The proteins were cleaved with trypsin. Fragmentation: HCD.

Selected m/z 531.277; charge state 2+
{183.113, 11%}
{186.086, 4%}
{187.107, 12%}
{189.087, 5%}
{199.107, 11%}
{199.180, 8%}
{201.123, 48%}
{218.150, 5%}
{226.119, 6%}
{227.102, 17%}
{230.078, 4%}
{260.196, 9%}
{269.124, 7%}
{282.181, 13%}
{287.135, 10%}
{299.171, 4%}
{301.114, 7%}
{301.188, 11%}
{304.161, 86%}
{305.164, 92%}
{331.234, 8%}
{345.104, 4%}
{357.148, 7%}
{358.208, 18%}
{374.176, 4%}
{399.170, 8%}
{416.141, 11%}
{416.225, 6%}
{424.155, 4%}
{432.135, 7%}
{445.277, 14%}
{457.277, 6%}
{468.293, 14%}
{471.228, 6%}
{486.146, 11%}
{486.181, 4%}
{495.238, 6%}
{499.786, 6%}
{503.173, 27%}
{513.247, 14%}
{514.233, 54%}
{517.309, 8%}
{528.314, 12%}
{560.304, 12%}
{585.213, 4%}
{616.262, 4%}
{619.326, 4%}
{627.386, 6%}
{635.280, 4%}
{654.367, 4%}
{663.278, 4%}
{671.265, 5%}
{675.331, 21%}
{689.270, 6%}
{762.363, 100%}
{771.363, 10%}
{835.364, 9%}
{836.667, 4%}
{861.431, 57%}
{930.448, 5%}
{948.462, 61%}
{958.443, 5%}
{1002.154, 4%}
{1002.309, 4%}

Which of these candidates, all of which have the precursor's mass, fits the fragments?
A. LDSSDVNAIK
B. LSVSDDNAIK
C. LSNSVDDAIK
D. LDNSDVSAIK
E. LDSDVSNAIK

B, i.e. LSVSDDNAIK. Ion matches (b and y): 4 for A, 9 for B, 5 for C, 3 for D and 4 for E.

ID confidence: 0.99
What each peak is: y2 +IK at 260.196 | y3 +A at 331.234 | y4 +N at 445.277 | y5 +D at 560.304 | y6 +D at 675.331 | y7 +S at 762.363 | y8 +V at 861.431 | y9 +S at 948.462 | b2 +LS at 201.123 | y9-H2O at 930.448 | b2-H2O at 183.113 | b3-H2O at 282.181 | internal NAI at 299.171 | internal DNA at 301.114 | internal DDN at 345.104 | internal DDNA at 416.141 | internal SDDN at 432.135